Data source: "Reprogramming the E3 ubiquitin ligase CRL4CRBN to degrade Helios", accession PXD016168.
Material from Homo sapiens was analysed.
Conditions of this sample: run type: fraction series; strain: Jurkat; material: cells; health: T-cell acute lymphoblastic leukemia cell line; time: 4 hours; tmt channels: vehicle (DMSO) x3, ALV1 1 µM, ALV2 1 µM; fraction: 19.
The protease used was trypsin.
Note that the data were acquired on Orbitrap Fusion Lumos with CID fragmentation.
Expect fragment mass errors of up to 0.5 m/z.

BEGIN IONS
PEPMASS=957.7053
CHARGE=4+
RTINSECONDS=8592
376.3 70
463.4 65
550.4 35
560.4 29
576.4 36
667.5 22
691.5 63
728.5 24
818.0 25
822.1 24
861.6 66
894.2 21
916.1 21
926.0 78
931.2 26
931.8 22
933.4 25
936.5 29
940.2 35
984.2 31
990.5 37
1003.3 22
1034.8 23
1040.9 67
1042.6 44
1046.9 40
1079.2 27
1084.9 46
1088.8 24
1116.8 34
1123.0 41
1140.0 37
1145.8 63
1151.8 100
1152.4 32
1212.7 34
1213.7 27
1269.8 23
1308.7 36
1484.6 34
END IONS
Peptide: (tmt)-AVC(cam)PAGGEAGLGGC(cam)SSSTNGSSGGC(cam)EQELGLDLSK(tmt), strong
PTMs: a TMT 6/10/11-plex tag on the N-terminus, carbamidomethylation on C3, carbamidomethylation on C14, carbamidomethylation on C25 and a TMT 6/10/11-plex tag on K35; Molecular formula: C148[13C]8H257N43[15N]2O60S3; Explained intensity: 56%; Bond coverage: 15 of 34; Protein match: Hypermethylated in cancer 2 protein (HIC2, Q96JB3); Location: 217-251; Measured neutral mass: 3826.792 Da; Order not fixed by the main ion series: A1-C3, P4-A5, G6-A9, G10-L11, G13-S16, G20-S22, G23-L29, G30-L31
Ions assigned: 376.3 -> y1; 463.4 -> y2; 576.4 -> y3; 691.5 -> y4; 861.6 -> y6; 818.0 -> y13²⁺; 933.4 -> y16²⁺; 990.5 -> y17²⁺; 1040.9 -> y18²⁺; 1084.9 -> y19²⁺; 560.4 -> b3; 728.5 -> b5; 1042.6 -> b9; 1212.7 -> b11; 1269.8 -> b12; 1484.6 -> b29²⁺; 916.1 -> b18-H2O²⁺; 1088.8 -> b22-H2O²⁺; 1145.8 -> b24-H2O²⁺; 1308.7 -> y24²⁺ or b13-H2O; 1213.7 -> b11+i